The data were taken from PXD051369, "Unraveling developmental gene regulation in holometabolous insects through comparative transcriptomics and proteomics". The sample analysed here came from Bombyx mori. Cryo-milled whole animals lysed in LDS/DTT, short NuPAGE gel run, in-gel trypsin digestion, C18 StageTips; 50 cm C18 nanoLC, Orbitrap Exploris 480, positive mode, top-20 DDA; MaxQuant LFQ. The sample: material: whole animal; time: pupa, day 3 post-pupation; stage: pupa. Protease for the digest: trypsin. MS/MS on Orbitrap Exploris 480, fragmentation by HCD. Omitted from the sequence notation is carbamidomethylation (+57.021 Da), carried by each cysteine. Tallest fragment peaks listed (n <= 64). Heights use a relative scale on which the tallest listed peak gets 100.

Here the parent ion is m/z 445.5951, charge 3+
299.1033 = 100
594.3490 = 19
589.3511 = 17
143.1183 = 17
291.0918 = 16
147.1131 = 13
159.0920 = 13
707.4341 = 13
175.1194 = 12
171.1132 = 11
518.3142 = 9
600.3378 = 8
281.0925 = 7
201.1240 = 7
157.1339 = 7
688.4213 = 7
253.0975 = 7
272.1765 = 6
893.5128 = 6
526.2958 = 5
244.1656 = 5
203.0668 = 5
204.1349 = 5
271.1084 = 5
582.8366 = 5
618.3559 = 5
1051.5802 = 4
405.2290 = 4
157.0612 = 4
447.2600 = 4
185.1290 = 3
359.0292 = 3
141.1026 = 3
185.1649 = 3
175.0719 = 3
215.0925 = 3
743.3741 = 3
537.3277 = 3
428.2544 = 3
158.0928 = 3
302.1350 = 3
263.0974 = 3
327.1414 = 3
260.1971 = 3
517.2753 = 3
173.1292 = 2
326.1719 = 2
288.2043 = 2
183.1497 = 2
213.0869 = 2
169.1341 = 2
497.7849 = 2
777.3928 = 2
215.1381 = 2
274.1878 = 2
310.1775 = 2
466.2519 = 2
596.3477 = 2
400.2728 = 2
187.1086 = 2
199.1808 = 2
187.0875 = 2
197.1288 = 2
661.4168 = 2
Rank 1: VALGTWLGHRPK
Certainty: secure
Competing matches: none found
Modified residues: none
Formula: C62H99N19O14
Precursor mass error: +1.2 ppm
Share of listed intensity explained: 29%
Bonds covered: 10 of 11
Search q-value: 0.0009
Termini: one end was not made by the enzyme
Explained peaks: 143.1183 a2, 147.1131 y1, 159.0920 immonium W, 171.1132 b2, 244.1656 y2, 447.2600 y7++, 497.7849 y8++, 526.2958 y9++, 537.3277 y4, 582.8366 y10++, 594.3490 y5, 618.3559 y11++, 707.4341 y6, 893.5128 y7, 1051.5802 y9